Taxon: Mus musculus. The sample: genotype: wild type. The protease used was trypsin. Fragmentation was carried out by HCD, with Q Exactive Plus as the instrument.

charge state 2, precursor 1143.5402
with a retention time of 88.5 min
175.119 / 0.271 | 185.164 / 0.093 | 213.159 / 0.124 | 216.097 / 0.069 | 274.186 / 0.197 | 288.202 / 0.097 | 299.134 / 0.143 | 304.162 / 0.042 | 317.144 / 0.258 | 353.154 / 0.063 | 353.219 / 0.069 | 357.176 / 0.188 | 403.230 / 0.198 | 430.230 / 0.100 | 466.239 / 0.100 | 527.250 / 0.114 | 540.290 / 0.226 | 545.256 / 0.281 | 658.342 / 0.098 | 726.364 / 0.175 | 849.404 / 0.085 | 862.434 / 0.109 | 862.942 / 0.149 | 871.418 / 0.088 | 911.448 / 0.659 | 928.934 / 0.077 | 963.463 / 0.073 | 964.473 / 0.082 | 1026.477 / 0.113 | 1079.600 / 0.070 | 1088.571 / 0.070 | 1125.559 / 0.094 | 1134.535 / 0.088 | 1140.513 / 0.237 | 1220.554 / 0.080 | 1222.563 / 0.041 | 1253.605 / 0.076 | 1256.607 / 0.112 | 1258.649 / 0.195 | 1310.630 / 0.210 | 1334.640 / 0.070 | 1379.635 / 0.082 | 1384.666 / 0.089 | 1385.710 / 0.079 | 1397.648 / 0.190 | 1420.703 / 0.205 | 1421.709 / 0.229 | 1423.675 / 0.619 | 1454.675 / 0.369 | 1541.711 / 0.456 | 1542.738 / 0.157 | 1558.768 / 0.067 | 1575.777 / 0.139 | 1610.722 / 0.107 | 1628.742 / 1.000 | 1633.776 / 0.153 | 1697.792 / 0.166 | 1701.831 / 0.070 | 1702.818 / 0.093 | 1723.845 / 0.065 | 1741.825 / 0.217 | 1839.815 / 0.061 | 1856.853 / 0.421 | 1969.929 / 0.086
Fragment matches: 175.119 y1+; 216.097 internal-SQ; 274.186 y2+; 299.134 b3-H2O+; 317.144 b3+; 357.176 internal-QID; 403.230 y3+; 430.230 b4+; 527.250 b5-H2O+; 540.290 y4+; 545.256 b5+; 658.342 b6+; 726.364 y5+; 871.418 y16++; 911.448 y7+; 928.934 y17++; 1026.477 y8+; 1134.535 precursor-H2O++; 1140.513 y9+; 1253.605 y10+; 1310.630 y11+; 1379.635 y12-H2O+; 1397.648 y12+; 1454.675 y13+; 1541.711 y14+; 1610.722 y15-H2O+; 1628.742 y15+; 1741.825 y16+; 1839.815 y17-NH3+; 1856.853 y17+; 1969.929 y18+
Best hit: TSQIDISSGSGLNDGQWHEVR 0.99
Monoisotopic mass: 2285.0673 Da | Error: -0.6 ppm | Explained intensity: 63% | Bonds covered: 17 of 20 | Species: Mus musculus | Measured neutral mass: 2285.066 Da